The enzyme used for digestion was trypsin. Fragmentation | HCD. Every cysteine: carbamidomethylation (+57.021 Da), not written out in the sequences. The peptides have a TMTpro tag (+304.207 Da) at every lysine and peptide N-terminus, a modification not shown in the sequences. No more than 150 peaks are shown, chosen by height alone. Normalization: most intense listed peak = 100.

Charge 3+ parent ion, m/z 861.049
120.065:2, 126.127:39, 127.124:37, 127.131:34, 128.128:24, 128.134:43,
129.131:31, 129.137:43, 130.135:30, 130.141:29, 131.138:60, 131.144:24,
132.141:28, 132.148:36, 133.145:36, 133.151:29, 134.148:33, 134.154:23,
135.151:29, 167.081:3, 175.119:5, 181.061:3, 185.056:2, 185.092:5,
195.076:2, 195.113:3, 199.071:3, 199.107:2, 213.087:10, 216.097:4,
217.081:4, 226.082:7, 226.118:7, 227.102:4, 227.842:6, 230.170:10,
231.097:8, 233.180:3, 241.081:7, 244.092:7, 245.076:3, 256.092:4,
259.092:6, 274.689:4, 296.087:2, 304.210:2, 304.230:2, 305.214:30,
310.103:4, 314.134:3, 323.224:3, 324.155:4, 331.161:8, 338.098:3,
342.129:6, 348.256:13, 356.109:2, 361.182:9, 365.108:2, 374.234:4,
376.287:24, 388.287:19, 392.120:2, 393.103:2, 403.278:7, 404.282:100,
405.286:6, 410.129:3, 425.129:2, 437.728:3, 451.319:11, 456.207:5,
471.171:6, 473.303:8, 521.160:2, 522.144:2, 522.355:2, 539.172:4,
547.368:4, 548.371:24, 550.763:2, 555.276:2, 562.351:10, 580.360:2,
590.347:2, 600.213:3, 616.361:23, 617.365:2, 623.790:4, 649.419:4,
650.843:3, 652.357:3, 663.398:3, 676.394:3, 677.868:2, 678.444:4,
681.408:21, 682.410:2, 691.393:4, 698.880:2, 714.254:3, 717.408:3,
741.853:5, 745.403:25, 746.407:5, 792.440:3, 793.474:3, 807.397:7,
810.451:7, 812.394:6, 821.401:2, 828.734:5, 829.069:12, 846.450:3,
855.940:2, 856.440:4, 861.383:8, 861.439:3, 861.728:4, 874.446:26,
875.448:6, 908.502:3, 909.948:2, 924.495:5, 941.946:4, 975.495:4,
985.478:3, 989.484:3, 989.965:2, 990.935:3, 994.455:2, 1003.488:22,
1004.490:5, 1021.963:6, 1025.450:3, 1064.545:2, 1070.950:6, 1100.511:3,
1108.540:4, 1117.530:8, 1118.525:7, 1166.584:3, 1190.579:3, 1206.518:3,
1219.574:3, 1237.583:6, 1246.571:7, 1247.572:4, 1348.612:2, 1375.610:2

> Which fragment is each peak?
120.065,y1
126.127,tag reporter
127.124,tag reporter
127.131,tag reporter
128.128,tag reporter
128.134,tag reporter
129.131,tag reporter
129.137,tag reporter
130.135,tag reporter
130.141,tag reporter
131.138,tag reporter
131.144,tag reporter
132.141,tag reporter
132.148,tag reporter
133.145,tag reporter
133.151,tag reporter
134.148,tag reporter
134.154,tag reporter
135.151,tag reporter
185.092,internal PD-CO
213.087,internal PD
216.097,internal EN-CO
217.081,internal DE-CO
226.082,internal EN-H2O
231.097,y2-H2O
241.081,internal EE-H2O
244.092,internal EN
245.076,internal DE
259.092,internal EE
305.214,intact tag
342.129,internal PDE
376.287,a1
404.282,b1
405.286,b1 isotope
471.171,internal PDEE
562.351,internal EK
600.213,internal PDEEE
616.361,b3
617.365,b3 isotope
663.398,y3-H2O
676.394,internal NEK
681.408,y3
682.410,y3 isotope
691.393,internal EKE
714.254,internal PDEEEN
717.408,a4
745.403,b4
746.407,b4 isotope
792.440,y4-H2O
810.451,y4
846.450,a5
856.440,b5-H2O
874.446,b5
875.448,b5 isotope
924.495,y5
975.495,a6
985.478,b6-H2O
1003.488,b6
1004.490,b6 isotope
1100.511,b7-NH3
1108.540,y7-H3PO4
1117.530,b7
1118.525,b7 isotope
1206.518,y7
1237.583,y8-H3PO4
1246.571,b8
1247.572,b8 isotope
1375.610,b9

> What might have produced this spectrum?
VPDEEENEES[+79.9663]DNEKET
Confidence: 0.99

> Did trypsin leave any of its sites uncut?
1 skipped, after K14.

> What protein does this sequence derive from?
DNA topoisomerase 2-alpha (TOP2A, P11388), residues 1097 to 1112.

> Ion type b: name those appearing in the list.
b1, b3, b4, b5, b6, b7, b8 and b9.

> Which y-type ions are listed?
y1, y3, y4, y5 and y7.